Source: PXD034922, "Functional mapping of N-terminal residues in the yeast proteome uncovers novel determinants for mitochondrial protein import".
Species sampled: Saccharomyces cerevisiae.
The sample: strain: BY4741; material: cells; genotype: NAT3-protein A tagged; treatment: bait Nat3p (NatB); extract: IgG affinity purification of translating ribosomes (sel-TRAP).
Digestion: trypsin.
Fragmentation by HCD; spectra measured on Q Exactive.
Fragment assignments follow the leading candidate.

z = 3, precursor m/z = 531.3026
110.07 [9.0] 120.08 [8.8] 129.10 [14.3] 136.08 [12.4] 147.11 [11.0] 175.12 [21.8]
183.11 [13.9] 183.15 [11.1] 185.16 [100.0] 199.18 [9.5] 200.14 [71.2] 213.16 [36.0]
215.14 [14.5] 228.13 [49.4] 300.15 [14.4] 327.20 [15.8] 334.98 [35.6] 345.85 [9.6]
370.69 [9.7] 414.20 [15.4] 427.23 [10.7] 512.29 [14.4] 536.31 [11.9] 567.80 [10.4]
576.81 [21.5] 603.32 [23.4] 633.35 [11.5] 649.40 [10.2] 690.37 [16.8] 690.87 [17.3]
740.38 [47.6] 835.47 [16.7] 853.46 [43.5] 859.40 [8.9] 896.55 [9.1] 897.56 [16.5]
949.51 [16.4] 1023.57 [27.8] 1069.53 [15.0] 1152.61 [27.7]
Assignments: [(175.12, "y1 +R"), (603.32, "y5"), (740.38, "y6 +H"), (370.69, "y6²⁺"), (853.46, "y7 +I"), (427.23, "y7²⁺"), (1023.57, "y9 +GI"), (512.29, "y9²⁺"), (1152.61, "y10 +E"), (576.81, "y10²⁺"), (633.35, "y11²⁺ +I"), (690.37, "y12²⁺ +N"), (213.16, "b2 +VL"), (327.20, "b3 +N"), (567.80, "y10-H2O²⁺"), (185.16, "a2"), (300.15, "int IEG"), (110.07, "immonium H"), (690.87, "y12²⁺ 13C")]
Candidate sequences: {"VLNIEGIIHNNSIR": 0.99}
Mods: none | Chemical formula: C69H118N22O21 | Theoretical neutral mass: 1590.8842 Da | Mass error: +1.1 ppm | Matched intensity: 56% | Observed mass: 1590.886 Da | Order not shown by the fragments: V1-L2, G6-I7, N10-I13
Looks chimeric with: INADIITFR/2 at m/z 531.80, with b2 228.13, b4 414.20, y5 649.40, y7 835.47, y8 949.51